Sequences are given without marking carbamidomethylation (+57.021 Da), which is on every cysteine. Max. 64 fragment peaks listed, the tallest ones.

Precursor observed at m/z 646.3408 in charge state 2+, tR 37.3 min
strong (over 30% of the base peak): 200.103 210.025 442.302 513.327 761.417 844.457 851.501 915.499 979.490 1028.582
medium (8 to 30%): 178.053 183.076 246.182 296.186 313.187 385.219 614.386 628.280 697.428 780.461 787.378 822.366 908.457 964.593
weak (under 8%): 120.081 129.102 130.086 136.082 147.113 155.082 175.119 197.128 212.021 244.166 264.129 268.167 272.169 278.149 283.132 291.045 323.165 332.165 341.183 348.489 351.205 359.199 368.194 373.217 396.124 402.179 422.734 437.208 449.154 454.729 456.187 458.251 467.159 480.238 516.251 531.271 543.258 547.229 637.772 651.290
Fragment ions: 147.113 -> y1, 246.182 -> y2, 442.302 -> y4, 614.386 -> y6, 761.417 -> y7, 908.457 -> y8, 454.729 -> y8++, 979.490 -> y9, 200.103 -> b2, 313.187 -> b3, 129.102 -> y1-H2O, 130.086 -> y1-NH3, 697.428 -> y7-CH4SO, 844.457 -> y8-CH4SO, 422.734 -> y8-CH4SO++, 915.499 -> y9-CH4SO, 1028.582 -> y10-CH4SO, 183.076 -> b2-NH3, 268.167 -> int. APV, 332.165 -> int. LAM(+15.99), 396.124 -> int. M(+15.99)M(+15.99)T, 467.159 -> int. AM(+15.99)M(+15.99)T
Best hit: AQLAM(+15.99)M(+15.99)TAPVVK
Estimated confidence: confident, 99%
Modifications: oxidation on M5 and oxidation on M6; Formula: C55H98N14O17S2; Monoisotopic mass: 1290.6676 Da; Explained intensity: 61%; Backbone bonds with an ion: 8 of 11; Protein: GPR1/FUN34/yaaH family protein (CHLRE_17g702950v5, A0A2K3CP19); Residues: 22-33; Observed mass: 1290.667 Da; Residues the ladder does not order: A1-Q2, T7-A8, P9-V10

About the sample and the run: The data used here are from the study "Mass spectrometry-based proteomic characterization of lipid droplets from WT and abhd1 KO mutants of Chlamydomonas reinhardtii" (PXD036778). This one is from Chlamydomonas reinhardtii. The proteins were cleaved with trypsin. Recorded on Q Exactive HF.